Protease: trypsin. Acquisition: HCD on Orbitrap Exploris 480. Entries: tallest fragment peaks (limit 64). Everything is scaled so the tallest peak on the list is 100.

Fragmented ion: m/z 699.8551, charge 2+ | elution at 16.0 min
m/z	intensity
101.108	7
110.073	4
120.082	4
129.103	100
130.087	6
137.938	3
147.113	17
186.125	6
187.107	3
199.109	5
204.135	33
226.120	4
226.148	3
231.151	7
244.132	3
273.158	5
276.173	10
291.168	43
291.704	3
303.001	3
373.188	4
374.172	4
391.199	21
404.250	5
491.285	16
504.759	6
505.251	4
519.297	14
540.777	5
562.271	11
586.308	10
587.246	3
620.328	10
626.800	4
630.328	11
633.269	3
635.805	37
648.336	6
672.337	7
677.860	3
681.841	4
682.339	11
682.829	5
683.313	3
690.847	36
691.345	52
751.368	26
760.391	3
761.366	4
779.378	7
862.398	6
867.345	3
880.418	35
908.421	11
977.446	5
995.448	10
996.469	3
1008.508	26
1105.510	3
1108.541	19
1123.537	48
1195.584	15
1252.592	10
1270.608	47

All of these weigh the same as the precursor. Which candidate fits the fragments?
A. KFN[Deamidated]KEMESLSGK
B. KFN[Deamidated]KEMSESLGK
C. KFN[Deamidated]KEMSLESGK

Candidate A, KFN[Deamidated]KEMESLSGK. Matches among the b and y ions: 24 for A, 21 for B and 21 for C.

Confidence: confident
Annotation: a1 (101.11) | Imm-F (120.08) | y1-H2O (129.10) | y1-NH3 (130.09) | y1 (147.11) | y2-H2O (186.13) | y2-NH3 (187.11) | y2 (204.14) | int(N[Deamidated]K) (244.13) | y3-H2O (273.16) | b2 (276.17) | y3 (291.17) | b3-H2O (373.19) | b3-NH3 (374.17) | b3 (391.20) | y4 (404.25) | y5 (491.29) | y9++ (504.76) | b4 (519.30) | y10++ (562.27) | y6 (620.33) | b11++ (626.80) | b5-H2O (630.33) | y11++ (635.81) | b5 (648.34) | prec-H2O++ (690.85) | prec-NH3++ (691.35) | y7 (751.37) | b6-H2O (761.37) | b6 (779.38) | y8-H2O (862.40) | y8 (880.42) | b7 (908.42) | b8-H2O (977.45) | b8 (995.45) | y9 (1008.51) | b9 (1108.54) | y10 (1123.54) | b11 (1252.59) | y11 (1270.61)